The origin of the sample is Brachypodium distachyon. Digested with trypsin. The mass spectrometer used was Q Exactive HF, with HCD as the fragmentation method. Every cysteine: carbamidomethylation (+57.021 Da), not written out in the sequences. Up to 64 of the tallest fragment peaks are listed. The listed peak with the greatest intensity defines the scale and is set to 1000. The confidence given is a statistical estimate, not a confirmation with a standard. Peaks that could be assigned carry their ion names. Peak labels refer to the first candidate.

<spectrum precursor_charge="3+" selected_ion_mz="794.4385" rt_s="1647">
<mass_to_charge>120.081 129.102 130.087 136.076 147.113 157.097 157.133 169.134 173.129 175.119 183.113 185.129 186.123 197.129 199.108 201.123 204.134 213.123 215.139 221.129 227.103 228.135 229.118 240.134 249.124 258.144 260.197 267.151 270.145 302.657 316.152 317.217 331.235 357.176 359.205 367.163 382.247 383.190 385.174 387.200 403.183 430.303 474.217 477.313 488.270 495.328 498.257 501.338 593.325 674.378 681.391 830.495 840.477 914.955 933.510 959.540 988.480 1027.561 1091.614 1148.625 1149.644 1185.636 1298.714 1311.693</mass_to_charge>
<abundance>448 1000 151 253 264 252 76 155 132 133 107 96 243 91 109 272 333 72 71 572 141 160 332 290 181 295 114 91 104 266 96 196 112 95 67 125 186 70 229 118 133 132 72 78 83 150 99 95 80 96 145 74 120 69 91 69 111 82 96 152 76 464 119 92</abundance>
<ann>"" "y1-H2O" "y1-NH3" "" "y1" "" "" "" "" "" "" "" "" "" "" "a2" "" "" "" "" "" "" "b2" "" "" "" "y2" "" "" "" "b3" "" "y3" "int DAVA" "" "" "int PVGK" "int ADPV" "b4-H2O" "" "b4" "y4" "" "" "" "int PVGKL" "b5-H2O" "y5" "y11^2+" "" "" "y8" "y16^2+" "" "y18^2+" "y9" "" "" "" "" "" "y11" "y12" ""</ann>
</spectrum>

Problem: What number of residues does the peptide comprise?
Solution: Its length is 23 residues.

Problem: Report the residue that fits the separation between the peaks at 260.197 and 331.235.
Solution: The gap equals 71.038 and corresponds to alanine (A), which has a residue mass of 71.037.

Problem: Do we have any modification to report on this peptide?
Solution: Negative.

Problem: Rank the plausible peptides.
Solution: LDSSIADPVGKLPEETLDAVALK
Estimated confidence: high

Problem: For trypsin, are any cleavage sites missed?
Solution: 1, after K11.

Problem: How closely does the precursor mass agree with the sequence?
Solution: Calc. m/z 794.4319, error +8.4 ppm.